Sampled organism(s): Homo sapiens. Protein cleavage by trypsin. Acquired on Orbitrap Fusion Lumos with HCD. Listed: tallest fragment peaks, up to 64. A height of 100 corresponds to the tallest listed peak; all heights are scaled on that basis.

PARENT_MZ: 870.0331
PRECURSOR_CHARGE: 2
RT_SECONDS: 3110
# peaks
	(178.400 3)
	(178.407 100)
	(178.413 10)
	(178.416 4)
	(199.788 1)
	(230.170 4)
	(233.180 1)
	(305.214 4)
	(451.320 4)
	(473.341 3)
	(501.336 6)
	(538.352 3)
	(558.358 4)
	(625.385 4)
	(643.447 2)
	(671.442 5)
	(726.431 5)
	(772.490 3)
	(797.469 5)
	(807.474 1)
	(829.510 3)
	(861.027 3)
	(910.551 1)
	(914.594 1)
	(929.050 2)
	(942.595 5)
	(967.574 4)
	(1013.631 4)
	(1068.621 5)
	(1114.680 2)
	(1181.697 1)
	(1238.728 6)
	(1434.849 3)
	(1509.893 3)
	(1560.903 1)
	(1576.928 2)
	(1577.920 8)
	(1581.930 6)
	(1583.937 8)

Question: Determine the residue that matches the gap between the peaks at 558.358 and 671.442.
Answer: The gap comes to 113.084. The residue that fits is leucine or isoleucine (L/I), residue mass 113.084.

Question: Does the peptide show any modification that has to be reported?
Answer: Yes. To be listed: a TMTpro tag on the N-terminus and a TMTpro tag on K12.

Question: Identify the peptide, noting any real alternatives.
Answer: (tmtpro)-PVGLTGLATSSK(tmtpro)
Confidence: 99%

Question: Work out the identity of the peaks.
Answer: 451.320 y1; 538.352 y2; 625.385 y3; 726.431 y4; 797.469 y5; 910.551 y6; 967.574 y7; 1068.621 y8; 1181.697 y9; 1238.728 y10; 501.336 b2; 558.358 b3; 671.442 b4; 772.490 b5; 829.510 b6; 942.595 b7; 1013.631 b8; 1114.680 b9; 473.341 a2; 643.447 a4; 914.594 a7; 861.027 precursor-H2O++; 305.214 whole tag